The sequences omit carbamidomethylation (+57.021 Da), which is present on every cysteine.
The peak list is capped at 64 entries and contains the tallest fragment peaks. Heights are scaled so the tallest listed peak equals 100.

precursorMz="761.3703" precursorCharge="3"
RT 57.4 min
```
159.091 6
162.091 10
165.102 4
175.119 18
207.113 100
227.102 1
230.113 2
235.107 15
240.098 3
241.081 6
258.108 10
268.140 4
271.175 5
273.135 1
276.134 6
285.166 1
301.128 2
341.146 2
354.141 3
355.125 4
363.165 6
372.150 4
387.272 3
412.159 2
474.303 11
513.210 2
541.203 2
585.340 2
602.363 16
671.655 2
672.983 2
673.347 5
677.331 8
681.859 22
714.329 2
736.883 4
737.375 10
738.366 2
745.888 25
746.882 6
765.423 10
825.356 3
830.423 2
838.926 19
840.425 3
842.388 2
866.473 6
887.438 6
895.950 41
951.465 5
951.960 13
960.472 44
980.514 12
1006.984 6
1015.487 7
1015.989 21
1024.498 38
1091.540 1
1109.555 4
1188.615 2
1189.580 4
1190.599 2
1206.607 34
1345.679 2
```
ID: SFQENWQRPENTYQSVIR
Confidence: 0.99
Theoretical neutral mass: 2281.0876 Da; Error: +0.6 ppm; Matched intensity: 88%; Bonds covered: 15 of 17; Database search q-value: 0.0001
Peak annotations: imm(W) at 159.091, y1 at 175.119, a2 at 207.113, int(PE) at 227.102, int(QE-CO) at 230.113, b2 at 235.107, int(QE-H2O) at 240.098, int(QE) at 258.108, y2-NH3 at 271.175, int(NW-CO) at 273.135, int(FQ) at 276.134, int(QR) at 285.166, int(NW) at 301.128, int(PEN) at 341.146, int(QEN-H2O) at 354.141, b3 at 363.165, int(QEN) at 372.150, y3 at 387.272, y4 at 474.303, y5-NH3 at 585.340, y5 at 602.363, y11-NH3²⁺ at 673.347, y11²⁺ at 681.859, y12-H2O²⁺ at 736.883, y12-NH3²⁺ at 737.375, y12²⁺ at 745.888, y6 at 765.423, y13²⁺ at 838.926, y7 at 866.473, y14-NH3²⁺ at 887.438, y14²⁺ at 895.950, y15-H2O²⁺ at 951.465, y15-NH3²⁺ at 951.960, y15²⁺ at 960.472, y8 at 980.514, y16-H2O²⁺ at 1015.487, y16-NH3²⁺ at 1015.989, y16²⁺ at 1024.498, y9-H2O at 1091.540, y9 at 1109.555, y10-NH3 at 1189.580, y10 at 1206.607, y11-NH3 at 1345.679

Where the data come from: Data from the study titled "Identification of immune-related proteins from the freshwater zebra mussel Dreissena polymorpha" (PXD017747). Taxonomy: Dreissena polymorpha. The study looks for immune proteins of the zebra mussel Dreissena polymorpha by exposing pooled hemolymph ex vivo for 4 h to the protozoan Cryptosporidium parvum or to RNA poly I:C (a virus mimic), against unexposed controls. Hemocytes and plasma were analysed separately by label-free shotgun proteomics, with five replicates per condition and compartment. Proteins were proteolysed with trypsin. Instrument used: Q Exactive HF.